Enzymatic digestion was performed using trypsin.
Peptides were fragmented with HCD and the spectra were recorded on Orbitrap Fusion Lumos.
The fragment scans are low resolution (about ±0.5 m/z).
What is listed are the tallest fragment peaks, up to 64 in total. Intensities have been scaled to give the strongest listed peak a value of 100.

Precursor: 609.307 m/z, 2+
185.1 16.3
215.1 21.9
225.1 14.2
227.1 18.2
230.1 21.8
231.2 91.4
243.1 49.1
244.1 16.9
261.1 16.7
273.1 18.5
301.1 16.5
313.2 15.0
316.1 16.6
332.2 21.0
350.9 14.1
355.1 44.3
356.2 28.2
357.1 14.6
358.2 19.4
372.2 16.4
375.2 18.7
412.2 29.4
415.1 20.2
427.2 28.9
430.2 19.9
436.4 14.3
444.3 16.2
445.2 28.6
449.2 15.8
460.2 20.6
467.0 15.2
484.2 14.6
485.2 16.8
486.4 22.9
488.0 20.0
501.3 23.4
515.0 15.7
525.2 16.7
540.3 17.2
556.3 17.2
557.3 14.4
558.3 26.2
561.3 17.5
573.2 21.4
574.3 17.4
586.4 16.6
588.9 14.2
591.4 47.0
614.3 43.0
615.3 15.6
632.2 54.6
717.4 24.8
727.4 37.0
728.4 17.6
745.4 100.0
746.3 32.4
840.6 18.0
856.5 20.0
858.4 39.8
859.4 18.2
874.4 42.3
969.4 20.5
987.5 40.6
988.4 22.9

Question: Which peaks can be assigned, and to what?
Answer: y2 231.2; y5 586.4; b3 230.1; b4 301.1; b5 430.2; b6 561.3; b7 632.2; b8 745.4; b9 858.4; b10 987.5; b5-H2O 412.2; b7-H2O 614.3; b8-H2O 727.4; b10-H2O 969.4; a4 273.1; a8 717.4; b7-H2O iso1 615.3; b8-H2O iso1 728.4; b8 iso1 746.3; b9 iso1 859.4; b10 iso1 988.4

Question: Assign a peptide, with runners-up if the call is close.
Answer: GDGAEMAIIELV
Confidence: very strong
Could also be: none

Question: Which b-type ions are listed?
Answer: b3, b4, b5, b6, b7, b8, b9 and b10.